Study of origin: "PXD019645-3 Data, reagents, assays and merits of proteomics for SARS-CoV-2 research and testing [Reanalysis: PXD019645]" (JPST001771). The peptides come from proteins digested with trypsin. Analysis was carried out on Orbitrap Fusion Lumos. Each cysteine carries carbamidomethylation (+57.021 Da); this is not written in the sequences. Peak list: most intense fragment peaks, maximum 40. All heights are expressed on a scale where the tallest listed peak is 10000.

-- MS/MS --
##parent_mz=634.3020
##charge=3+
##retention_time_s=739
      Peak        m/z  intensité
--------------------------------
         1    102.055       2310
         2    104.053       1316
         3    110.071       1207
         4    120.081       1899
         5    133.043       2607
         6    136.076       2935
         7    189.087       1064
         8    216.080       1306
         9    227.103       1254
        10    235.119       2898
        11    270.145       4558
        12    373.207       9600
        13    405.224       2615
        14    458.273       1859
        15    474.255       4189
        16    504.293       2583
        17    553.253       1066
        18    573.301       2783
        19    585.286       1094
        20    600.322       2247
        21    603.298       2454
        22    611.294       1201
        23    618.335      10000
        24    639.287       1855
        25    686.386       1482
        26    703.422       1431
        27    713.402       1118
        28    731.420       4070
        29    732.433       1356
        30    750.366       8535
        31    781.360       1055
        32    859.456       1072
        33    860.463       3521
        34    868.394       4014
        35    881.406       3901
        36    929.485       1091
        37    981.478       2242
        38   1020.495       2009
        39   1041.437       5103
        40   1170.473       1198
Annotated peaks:
373.207  y3 +PEK
474.255  y4 +T
603.298  y5 +E
750.366  y6 +F
881.406  y7 +M
1041.437  y8 +C
1170.473  y9 +E
235.119  b2 +HP
405.224  b4 +GI
504.293  b5 +V
618.335  b6 +N
731.420  b7 +L
860.463  b8 +E
1020.495  b9 +C
585.286  y5-H2O
600.322  b6-H2O
713.402  b7-H2O
703.422  a7
227.103  internal-PE
102.055  imm(E)
104.053  imm(M)
110.071  imm(H)
120.081  imm(F)
133.043  imm(C(cam))
Best hit: HPGIVNLECMFETPEK
Confidence in the match: confident, 99%
Modifications: only the fixed ones
Formula: C83H129N21O26S2
Calculated monoisotopic mass: 1899.8859 Da
Share of listed intensity explained: 72%
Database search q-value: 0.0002
Order taken from the database: H1-P2, G3-I4, P14-K16